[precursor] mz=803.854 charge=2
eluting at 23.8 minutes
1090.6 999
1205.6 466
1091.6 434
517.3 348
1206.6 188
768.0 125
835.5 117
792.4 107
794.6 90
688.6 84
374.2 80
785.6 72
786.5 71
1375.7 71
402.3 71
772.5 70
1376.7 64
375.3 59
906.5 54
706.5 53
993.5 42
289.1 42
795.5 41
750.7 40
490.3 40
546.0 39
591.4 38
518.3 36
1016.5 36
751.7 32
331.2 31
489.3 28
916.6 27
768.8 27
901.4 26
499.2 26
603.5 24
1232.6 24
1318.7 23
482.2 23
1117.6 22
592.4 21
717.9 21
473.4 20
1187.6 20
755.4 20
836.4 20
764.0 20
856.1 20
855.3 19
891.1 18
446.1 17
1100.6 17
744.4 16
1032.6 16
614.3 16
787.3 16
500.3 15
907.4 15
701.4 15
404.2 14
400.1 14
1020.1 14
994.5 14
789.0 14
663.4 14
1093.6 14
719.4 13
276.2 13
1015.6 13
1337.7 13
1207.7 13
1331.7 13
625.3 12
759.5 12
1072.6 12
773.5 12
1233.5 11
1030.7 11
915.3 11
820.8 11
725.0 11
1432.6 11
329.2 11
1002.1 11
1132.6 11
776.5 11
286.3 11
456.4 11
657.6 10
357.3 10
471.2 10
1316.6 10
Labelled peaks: 375.3 -> y3, 490.3 -> y4, 591.4 -> y5, 706.5 -> y6, 835.5 -> y7, 906.5 -> y8, 993.5 -> y9, 1090.6 -> y10, 546.0 -> y10 2+, 1205.6 -> y11, 603.5 -> y11 2+, 1318.7 -> y12, 1375.7 -> y13, 688.6 -> y13 2+, 289.1 -> b3, 402.3 -> b4, 517.3 -> b5, 772.5 -> b8, 901.4 -> b9, 1016.5 -> b10, 1117.6 -> b11, 1232.6 -> b12, 473.4 -> y4-NH3, 1187.6 -> y11-H2O, 499.2 -> b5-H2O, 755.4 -> b8-NH3, 374.2 -> a4, 489.3 -> a5, 794.6 -> precursor-H2O 2+, 518.3 -> b5 M+1, 773.5 -> b8 M+1, 836.4 -> y7 M+1, 907.4 -> y8 M+1, 994.5 -> y9 M+1, 1091.6 -> y10 M+1, 1206.6 -> y11 M+1, 1233.5 -> b12 M+1, 1376.7 -> y13 M+1
Candidate: AC(cam)GIDPSAEDTDVTR (confident, 99%)
Modified residues: carbamidomethylation on C2; Elemental formula: C63H103N19O28S; Theoretical neutral mass: 1605.6941 Da; Bonds covered: 11 of 14; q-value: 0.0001

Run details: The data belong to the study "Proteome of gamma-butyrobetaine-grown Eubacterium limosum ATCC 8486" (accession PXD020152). Taxon: Eubacterium limosum. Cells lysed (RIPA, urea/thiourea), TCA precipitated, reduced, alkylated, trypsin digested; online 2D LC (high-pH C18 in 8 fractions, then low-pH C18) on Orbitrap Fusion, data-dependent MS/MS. Conditions of this sample: strain: ATCC 8486; genome: CP019962.1; material: cells; treatment: gamma-butyrobetaine as growth substrate; dose: 50 mM; medium: defined anaerobic low salt medium. The digestion used trypsin. Instrument: Orbitrap Fusion. MS2 resolution: low (0.5 m/z tolerance).